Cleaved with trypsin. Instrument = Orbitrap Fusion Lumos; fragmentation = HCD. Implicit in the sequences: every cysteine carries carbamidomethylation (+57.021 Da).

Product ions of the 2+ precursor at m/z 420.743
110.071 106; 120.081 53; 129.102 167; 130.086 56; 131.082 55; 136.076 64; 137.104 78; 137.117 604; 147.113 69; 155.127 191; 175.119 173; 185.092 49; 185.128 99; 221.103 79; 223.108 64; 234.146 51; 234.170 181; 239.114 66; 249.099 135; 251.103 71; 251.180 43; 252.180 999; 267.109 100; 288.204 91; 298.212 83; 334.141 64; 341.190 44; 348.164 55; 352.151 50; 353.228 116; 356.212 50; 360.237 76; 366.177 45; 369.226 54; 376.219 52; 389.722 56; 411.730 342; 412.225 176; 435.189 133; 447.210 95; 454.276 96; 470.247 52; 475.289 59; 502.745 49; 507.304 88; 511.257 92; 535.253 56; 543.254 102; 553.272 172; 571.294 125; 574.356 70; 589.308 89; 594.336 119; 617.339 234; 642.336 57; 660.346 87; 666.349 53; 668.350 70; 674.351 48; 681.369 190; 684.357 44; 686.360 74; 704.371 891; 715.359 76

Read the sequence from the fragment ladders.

Neutral precursor mass: 839.471 Da, from m/z 420.743 at charge 2+.

y ladder, read from the C-terminal end, beginning with water plus a proton (19.018):
y1 155.127: +136.109 = K(+8.01)
y2 252.180: +97.053 = P
y3 353.228: +101.048 = T
y4 454.276: +101.048 = T
y5 617.339: +163.063 = Y
y6 704.371: +87.032 = S
From the last y ion to the whole peptide (MH+): 136.11 = K(+8.01)

b series, read from the N-terminus, beginning at a proton (1.007):
b? 589.308: +588.301 = residues left unassigned
b? 686.360: +97.052 = P
End of the b ladder to MH+ - H2O: 136.11 = K(+8.01)

The matched sequence, K(+8)SYTTPK(+8), has a theoretical mass of 839.472 Da.

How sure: near certain, 99%
Marked peaks: 136.08 is Imm-Y, 137.12 is y1-H2O, 155.13 is y1, 234.17 is y2-H2O, 252.18 is y2, 334.14 is internal SYT-H2O, 352.15 is internal SYT, 353.23 is y3, 454.28 is y4, 470.25 is b4-H2O, 571.29 is b5-H2O, 589.31 is b5, 617.34 is y5, 668.35 is b6-H2O, 686.36 is b6, 704.37 is y6